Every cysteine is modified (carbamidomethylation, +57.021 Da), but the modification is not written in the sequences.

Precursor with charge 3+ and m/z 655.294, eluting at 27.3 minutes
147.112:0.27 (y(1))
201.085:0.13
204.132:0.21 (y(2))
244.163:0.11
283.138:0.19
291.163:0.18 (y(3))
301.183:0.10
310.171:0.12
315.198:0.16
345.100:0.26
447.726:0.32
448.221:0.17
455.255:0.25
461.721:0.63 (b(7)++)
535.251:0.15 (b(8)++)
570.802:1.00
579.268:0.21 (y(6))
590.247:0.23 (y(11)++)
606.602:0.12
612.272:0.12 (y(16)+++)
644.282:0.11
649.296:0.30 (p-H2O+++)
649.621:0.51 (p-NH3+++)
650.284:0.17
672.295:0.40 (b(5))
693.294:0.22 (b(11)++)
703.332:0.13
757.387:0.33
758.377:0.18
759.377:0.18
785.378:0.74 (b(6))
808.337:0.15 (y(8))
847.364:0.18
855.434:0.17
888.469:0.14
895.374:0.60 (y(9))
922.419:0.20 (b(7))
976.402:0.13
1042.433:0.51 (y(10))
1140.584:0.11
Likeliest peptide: EREEQIHFSNDSNSSGK [99%]
Chemical formula: C79H122N26O33; Cleavages seen: 10 of 16; Order taken from the database: R2-Q5, N10-D11, S12-S14

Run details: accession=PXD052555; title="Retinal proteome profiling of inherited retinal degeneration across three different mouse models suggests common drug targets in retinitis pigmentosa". Sample organism: Mus musculus. Sample conditions: material: retina; genotype: wild type; health: healthy; time: postnatal day 38; setting: dark rearing to postnatal day 28, then cyclic light rearing for 9 days; sex: female. The protease used was trypsin. Tandem mass spectra were obtained on Q Exactive by means of HCD fragmentation.